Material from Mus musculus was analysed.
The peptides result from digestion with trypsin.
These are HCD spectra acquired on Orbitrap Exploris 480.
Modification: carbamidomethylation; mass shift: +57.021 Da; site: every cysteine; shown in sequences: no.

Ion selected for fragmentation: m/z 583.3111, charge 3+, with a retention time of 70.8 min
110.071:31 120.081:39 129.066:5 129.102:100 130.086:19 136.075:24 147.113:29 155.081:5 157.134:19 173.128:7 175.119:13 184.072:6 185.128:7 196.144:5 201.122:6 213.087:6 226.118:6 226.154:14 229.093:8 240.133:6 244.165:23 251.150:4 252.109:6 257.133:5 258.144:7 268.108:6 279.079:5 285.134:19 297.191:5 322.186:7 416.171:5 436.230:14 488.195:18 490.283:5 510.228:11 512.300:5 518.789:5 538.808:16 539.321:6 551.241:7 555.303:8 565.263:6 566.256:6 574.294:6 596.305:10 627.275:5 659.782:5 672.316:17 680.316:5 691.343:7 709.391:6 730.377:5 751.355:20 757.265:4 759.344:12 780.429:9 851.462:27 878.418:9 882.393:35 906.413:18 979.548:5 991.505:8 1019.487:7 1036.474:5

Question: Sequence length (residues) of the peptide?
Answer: Length: 16 residues.

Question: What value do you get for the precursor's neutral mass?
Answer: 1746.911 Da, which is the difference m/z − 1.00728 multiplied by 3.

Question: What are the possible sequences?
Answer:
#1 ALKEDDPKAALSSFQK: 99%

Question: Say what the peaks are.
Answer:
120.081 F immonium
129.102 y1-18
130.086 y1-17
147.113 y1
157.134 a2
185.128 b2
258.144 y2-17
297.191 internal PKA
488.195 internal KEDD
490.283 y9^2+
538.808 y10^2+
596.305 y5
672.316 b6
709.391 y6
751.355 b7-18
780.429 y7
851.462 y8
979.548 y9